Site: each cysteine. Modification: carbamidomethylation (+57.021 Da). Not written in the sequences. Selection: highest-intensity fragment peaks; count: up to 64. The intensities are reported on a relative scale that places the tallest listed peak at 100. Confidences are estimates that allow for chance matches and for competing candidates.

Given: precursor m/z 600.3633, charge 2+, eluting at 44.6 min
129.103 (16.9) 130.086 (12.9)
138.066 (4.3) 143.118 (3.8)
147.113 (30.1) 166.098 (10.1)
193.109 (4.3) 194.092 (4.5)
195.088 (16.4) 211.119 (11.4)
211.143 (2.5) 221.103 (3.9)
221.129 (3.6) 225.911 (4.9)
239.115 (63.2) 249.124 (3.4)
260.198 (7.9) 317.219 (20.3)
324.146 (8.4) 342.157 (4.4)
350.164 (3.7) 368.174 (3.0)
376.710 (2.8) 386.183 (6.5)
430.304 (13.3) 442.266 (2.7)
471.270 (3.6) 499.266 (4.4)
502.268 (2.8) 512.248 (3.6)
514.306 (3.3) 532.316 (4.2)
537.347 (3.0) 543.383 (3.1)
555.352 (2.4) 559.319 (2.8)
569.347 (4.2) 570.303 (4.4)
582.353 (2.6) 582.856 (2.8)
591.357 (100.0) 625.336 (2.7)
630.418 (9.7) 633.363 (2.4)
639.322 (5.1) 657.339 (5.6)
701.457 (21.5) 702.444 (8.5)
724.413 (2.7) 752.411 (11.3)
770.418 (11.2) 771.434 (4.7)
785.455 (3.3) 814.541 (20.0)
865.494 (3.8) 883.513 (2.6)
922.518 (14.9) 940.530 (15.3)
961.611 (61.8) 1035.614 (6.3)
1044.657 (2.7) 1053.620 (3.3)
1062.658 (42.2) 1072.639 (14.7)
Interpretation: HTFIASLLGIK (99%)
Elemental formula: C57H94N14O14
Calculated mass: 1198.7074 Da
Explained intensity: 80%
Order not fixed by the main ion series: none
Annotation:
147.11: y1+
260.20: y2+
317.22: y3+
430.30: y4+
543.38: y5+
630.42: y6+
701.46: y7+
814.54: y8+
961.61: y9+
1062.66: y10+
239.12: b2+
386.18: b3+
499.27: b4+
570.30: b5+
657.34: b6+
770.42: b7+
883.51: b8+
940.53: b9+
1053.62: b10+
129.10: y1-H2O+
130.09: y1-NH3+
1044.66: y10-H2O+
221.10: b2-H2O+
368.17: b3-H2O+
639.32: b6-H2O+
752.41: b7-H2O+
376.71: b7-H2O++
865.49: b8-H2O+
922.52: b9-H2O+
1035.61: b10-H2O+
211.12: a2+
471.27: a4+
591.36: prec-H2O++
221.13: int. TF-CO
249.12: int. TF

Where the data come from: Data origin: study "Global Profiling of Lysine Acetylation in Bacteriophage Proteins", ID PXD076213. SDS lysis with sonication, acetone precipitation, solubilisation in urea, RapiGest or deoxycholate, reduction and alkylation, trypsin digestion, C18 desalting, PTMScan acetyl-lysine immunoaffinity enrichment, LC-MS/MS on a Q Exactive HF. The proteins had been digested by trypsin. MS instrument: Q Exactive HF | fragmentation: HCD.